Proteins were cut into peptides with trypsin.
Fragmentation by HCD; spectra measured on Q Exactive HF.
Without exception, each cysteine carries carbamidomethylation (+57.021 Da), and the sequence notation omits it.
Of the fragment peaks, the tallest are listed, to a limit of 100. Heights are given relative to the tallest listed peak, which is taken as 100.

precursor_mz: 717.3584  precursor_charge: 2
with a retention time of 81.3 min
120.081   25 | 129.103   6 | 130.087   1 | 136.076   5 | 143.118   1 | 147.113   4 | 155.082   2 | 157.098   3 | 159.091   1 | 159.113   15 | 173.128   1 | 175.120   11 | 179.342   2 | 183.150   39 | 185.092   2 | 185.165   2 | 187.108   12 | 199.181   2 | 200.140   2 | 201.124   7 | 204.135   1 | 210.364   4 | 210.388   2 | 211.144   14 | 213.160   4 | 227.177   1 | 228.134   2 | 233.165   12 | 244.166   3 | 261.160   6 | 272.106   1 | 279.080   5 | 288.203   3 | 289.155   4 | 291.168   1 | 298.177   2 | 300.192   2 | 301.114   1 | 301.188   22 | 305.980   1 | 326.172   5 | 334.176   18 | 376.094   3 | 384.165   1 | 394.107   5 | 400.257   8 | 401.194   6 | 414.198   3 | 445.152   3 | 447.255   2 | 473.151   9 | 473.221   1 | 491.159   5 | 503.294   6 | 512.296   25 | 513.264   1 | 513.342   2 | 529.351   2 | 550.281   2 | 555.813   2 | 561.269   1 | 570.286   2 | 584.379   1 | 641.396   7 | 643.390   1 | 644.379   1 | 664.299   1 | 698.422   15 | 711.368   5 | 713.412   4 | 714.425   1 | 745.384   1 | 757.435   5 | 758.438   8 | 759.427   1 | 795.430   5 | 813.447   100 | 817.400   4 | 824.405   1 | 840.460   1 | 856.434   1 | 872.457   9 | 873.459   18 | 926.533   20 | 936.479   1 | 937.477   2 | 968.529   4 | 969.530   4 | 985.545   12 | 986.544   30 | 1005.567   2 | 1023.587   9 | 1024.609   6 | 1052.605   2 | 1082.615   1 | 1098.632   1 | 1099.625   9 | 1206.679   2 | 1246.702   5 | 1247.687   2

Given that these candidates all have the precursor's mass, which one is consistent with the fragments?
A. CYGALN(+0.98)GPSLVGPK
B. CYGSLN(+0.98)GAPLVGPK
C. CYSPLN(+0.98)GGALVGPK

C
Number of matched b and y ions: 6 for A, 6 for B and 13 for C.

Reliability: 0.99
Fragment matches: 129.10: y_1-H2O+ | 130.09: y_1-NH3+ | 136.08: imm(Y) | 147.11: y_1+ | 244.17: y_2+ | 298.18: SPL internal | 301.11: N(+0.98)GGA internal | 301.19: y_3+ | 326.17: PLN(+0.98) internal | 400.26: y_4+ | 512.30: y_11++ | 513.34: y_5+ | 555.81: y_12++ | 584.38: y_6+ | 641.40: y_7+ | 698.42: y_8+ | 813.45: y_9+ | 926.53: y_10+ | 1023.59: y_11+